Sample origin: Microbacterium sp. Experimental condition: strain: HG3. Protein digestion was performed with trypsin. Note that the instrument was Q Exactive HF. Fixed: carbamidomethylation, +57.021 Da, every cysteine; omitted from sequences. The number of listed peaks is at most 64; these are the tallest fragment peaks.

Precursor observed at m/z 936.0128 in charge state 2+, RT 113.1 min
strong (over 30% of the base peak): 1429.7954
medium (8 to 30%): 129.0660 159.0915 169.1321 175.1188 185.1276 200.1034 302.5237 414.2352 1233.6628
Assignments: 1429.7954 (y13), 175.1188 (y1), 200.1034 (b3), 185.1276 (internal-AL), 1233.6628 (y11), 129.0660 (b2), 159.0915 (Imm-W)
Candidates: {"GAALEPVWLNGIGGLTFR": 0.90}
Calculated mass: 1870.0101 Da
Intensity explained: 81%
Neutral mass: 1870.011 Da